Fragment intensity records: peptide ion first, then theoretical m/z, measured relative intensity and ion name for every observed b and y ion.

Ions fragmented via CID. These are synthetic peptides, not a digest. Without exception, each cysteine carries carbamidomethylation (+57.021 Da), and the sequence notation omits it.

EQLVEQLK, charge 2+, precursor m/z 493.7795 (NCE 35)
147.113 1 y1
258.108 3 b2
260.197 3 y2
365.229 4 y6++
371.193 4 b3
388.255 16 y3
429.258 1 y7++
470.261 2 b4
517.298 100 y4
599.304 1 b5
616.366 26 y5
729.451 16 y6

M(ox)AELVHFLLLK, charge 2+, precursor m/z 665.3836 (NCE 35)
219.080 6 b2
260.197 6 y2
348.122 11 b3
349.171 2 b6++
373.281 4 y3
461.206 7 b4
479.247 2 b8++
486.365 5 y4
491.826 2 y8++
535.789 2 b9++
556.347 4 y9++
560.275 5 b5
591.866 3 y10++
633.433 100 y5
697.334 5 b6
770.492 31 y6
844.402 4 b7
869.561 22 y7
957.486 7 b8
982.645 18 y8
1070.570 12 b9
1111.687 9 y9
1182.724 2 y10
1183.654 11 b10

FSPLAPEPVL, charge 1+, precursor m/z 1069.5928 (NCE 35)
328.223 21 y3
332.160 3 b3
445.245 1 b4
457.266 3 y4
516.282 21 b5
554.318 100 y5
613.334 9 b6
625.356 17 y6
738.440 3 y7
742.377 44 b7
839.430 3 b8
938.498 65 b9

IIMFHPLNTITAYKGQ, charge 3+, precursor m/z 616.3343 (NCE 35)
227.175 7 b2
332.193 2 y3
334.174 7 y6++
358.216 1 b3
370.202 1 b6++
390.716 2 y7++
441.240 1 y8++
483.765 2 b8++
495.256 15 y4
498.261 1 y9++
534.289 29 b9++
554.803 3 y10++
566.293 20 y5
590.831 71 b10++
603.330 3 y11++
641.355 14 b11++
642.343 8 b5
667.341 100 y6
671.859 2 y12++
676.873 7 b12++
745.394 8 y13++
758.405 2 b13++
780.425 4 y7
810.914 78 y14++
822.453 3 b14++
850.963 4 b15++
852.480 2 b7
867.456 4 y15++
881.473 1 y8
966.523 2 b8
1067.571 14 b9
1180.655 3 b10

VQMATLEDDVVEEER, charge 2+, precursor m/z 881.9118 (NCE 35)
304.162 9 y2
359.175 8 b3
430.212 7 b4
433.204 14 y3
531.260 5 b5
562.247 43 y4
616.786 2 y10++
644.344 15 b6
661.315 41 y5
667.310 1 y11++
760.384 17 y6
768.348 20 y13++
773.386 10 b7
832.378 5 y14++
875.411 9 y7
888.413 2 b8
990.437 58 y8
1003.440 6 b9
1102.509 17 b10
1119.480 100 y9
1201.577 18 b11
1232.564 51 y10
1330.620 8 b12
1333.612 49 y11
1404.649 25 y12
1459.662 4 b13
1535.689 37 y13
1588.705 4 b14

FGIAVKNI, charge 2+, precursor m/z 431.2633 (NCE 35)
132.102 3 y1
205.097 23 b2
246.145 7 y2
272.676 17 y5++
318.181 32 b3
329.218 24 y6++
357.729 3 y7++
365.716 4 b7++
374.240 33 y3
389.218 25 b4
473.308 45 y4
488.287 26 b5
544.345 100 y5
616.382 7 b6
657.429 24 y6
714.451 14 y7
730.425 20 b7

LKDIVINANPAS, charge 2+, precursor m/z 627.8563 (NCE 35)
242.186 3 b2
274.140 28 y3
357.213 4 b3
388.183 13 y4
459.220 7 y5
470.297 14 b4
491.290 2 b9++
539.816 10 b10++
569.366 54 b5
571.314 4 y11++
573.263 64 y6
575.335 51 b11++
682.450 100 b6
686.347 46 y7
785.415 18 y8
796.493 15 b7
867.530 22 b8
898.499 2 y9
981.573 48 b9
1013.526 6 y10

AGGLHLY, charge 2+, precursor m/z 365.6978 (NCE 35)
129.066 27 b2
182.081 17 y1
186.087 4 b3
275.161 2 b6++
295.165 9 y2
299.171 4 b4
301.668 8 y5++
330.179 12 y6++
432.224 13 y3
436.230 9 b5
545.308 8 y4
549.314 24 b6
602.330 100 y5
659.351 64 y6

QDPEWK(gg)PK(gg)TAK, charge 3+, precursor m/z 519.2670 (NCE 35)
218.150 2 y2
244.093 9 b2
319.198 6 y3
329.698 65 y5++
341.146 5 b3
449.706 7 b6++
450.767 59 y6++
470.188 4 b4
498.233 3 b7++
543.806 19 y7++
561.336 3 y4
608.328 3 y8++
656.267 9 b5
656.854 96 y9++
658.388 100 y5
705.344 3 b10++
714.367 4 y10++
898.405 2 b6
900.526 1 y6